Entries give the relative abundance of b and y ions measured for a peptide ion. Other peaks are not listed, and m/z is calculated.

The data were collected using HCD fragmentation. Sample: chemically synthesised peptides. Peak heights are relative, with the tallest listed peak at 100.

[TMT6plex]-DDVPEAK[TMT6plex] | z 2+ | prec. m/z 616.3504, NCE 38
337.208:2[y4 2+] 345.197:17[b1] 376.276:15[y1] 447.313:22[y2] 460.224:100[b2] 559.292:42[b3] 576.355:4[y3] 656.345:1[b4] 673.408:67[y4] 772.477:20[y5]
785.388:10[b5] 856.425:4[b6] 887.504:7[y6]

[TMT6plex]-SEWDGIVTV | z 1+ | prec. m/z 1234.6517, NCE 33
317.202:12[b1] 446.245:41[b2] 632.324:17[b3] 747.351:100[b4] 804.373:72[b5] 917.457:82[b6] 1016.525:47[b7] 1117.573:12[b8]

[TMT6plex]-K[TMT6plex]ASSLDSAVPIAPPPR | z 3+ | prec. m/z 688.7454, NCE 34
175.119:3[y1] 233.642:2[y4 2+] 272.172:1[y2] 294.218:1[b1 2+] 329.736:2[b2 2+] 369.224:3[y3] 373.252:4[b3 2+] 374.229:15[y7 2+] 416.768:7[b4 2+] 423.763:1[y8 2+]
466.277:26[y4] 473.310:6[b5 2+] 530.824:49[b6 2+] 537.314:22[y5] 574.340:45[b7 2+] 609.858:100[b8 2+] 650.398:9[y6] 659.393:66[b9 2+] 707.919:2[b10 2+] 747.451:76[y7]
764.461:2[b11 2+] 799.980:3[b12 2+] 846.520:4[y8] 917.557:2[y9] 1004.589:7[y10] 1060.640:3[b6] 1119.616:2[y11] 1147.672:2[b7] 1218.709:6[b8] 1317.778:6[b9]

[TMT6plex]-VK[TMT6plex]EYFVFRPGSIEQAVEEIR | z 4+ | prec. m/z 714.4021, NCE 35
175.119:47[y1] 288.203:100[y2] 329.239:12[b1] 343.752:7[b2 2+] 408.273:24[b3 2+] 417.246:13[y3] 489.805:17[b4 2+] 509.974:14[b8 3+] 546.288:15[y4] 563.339:25[b5 2+]
590.343:6[b11 3+] 612.873:26[b6 2+] 628.038:4[b12 3+] 645.357:16[y5] 671.052:23[b13 3+] 686.407:20[b7 2+] 713.738:57[b14 3+] 716.394:18[y6] 737.417:56[b15 3+] 764.458:7[b8 2+]
770.440:23[b16 3+] 813.454:29[b17 3+] 815.931:7[y14 2+] 842.790:13[y19 3+] 844.452:22[y7] 856.469:32[b18 3+] 865.465:7[y15 2+] 894.163:10[b19 3+] 938.999:13[y16 2+] 973.495:17[y8]
1006.074:19[b13 2+] 1020.531:18[y17 2+] 1070.104:15[b14 2+] 1085.052:7[y18 2+] 1086.579:5[y9] 1105.622:32[b15 2+] 1219.678:6[b17 2+] 1263.681:6[y19 2+] 1284.199:7[b18 2+] 1327.685:29[y12]

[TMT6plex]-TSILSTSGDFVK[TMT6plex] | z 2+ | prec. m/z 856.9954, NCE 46
331.218:48[b1] 376.276:45[y1] 418.250:100[b2] 475.344:12[y2] 531.334:42[b3] 622.413:13[y3] 644.418:19[b4] 731.450:8[b5] 737.440:1[y4] 794.461:2[y5]
832.498:1[b6] 881.493:2[y6] 1069.573:1[y8] 1091.578:6[b9]